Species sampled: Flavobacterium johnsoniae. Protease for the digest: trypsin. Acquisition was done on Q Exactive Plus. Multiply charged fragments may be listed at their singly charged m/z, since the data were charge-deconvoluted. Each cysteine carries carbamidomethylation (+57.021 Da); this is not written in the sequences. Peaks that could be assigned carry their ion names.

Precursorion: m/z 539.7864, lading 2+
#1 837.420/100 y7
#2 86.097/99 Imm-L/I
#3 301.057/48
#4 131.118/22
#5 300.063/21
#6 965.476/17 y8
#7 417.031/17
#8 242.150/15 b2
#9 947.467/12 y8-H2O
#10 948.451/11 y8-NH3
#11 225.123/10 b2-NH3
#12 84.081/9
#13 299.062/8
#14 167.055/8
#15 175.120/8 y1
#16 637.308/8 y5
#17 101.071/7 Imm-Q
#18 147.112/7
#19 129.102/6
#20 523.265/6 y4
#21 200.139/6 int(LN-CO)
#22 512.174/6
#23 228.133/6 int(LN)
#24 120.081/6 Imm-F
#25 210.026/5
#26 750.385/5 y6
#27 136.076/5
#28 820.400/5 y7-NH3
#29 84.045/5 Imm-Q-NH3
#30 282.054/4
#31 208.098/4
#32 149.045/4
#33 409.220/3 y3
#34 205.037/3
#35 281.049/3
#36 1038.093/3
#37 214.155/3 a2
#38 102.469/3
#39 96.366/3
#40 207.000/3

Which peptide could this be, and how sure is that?
IQSLNNSFR [confident, 99%]

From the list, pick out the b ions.
b2.

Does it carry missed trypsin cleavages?
No missed sites.

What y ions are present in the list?
y1, y3, y4, y5, y6, y7 and y8.